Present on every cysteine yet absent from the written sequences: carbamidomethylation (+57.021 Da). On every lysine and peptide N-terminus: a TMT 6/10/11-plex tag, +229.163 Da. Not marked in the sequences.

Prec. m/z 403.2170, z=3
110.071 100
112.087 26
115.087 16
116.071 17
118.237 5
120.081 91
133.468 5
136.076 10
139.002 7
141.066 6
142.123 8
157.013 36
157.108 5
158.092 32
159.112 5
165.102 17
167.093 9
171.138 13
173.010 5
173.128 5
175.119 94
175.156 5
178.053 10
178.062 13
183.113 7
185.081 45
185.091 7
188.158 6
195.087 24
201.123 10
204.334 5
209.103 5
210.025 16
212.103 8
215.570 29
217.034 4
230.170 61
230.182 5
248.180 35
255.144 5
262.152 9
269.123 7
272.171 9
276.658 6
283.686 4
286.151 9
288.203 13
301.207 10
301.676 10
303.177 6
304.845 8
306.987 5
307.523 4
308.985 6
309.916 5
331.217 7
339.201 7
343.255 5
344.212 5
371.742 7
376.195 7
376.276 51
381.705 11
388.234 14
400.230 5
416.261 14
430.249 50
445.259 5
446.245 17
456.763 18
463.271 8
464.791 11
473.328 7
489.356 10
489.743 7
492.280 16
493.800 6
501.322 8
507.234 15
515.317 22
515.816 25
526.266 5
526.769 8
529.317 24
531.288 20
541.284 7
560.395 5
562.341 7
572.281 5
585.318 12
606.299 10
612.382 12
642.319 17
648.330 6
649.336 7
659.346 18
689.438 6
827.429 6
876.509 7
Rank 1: TDRVMNSR
Confidence in the match: near certain
Modified residues: only the fixed ones
Molecular formula: C45[13C]4H87N16[15N]O16S
Calculated monoisotopic mass: 1206.6342 Da
Measured neutral mass: 1206.629 Da
What each peak is: y1 = 175.119 | y2 = 262.152 | y3 = 376.195 | y4 = 507.234 | y5 = 606.299 | y6(2+) = 381.705 | b1 = 331.217 | b2 = 446.245 | b3(2+) = 301.676 | y1-H2O = 157.108 | y1-NH3 = 158.092 | b3-NH3 = 585.318 | imm(R-NH3) = 112.087 | intact tag = 230.170

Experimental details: For digestion, trypsin was used.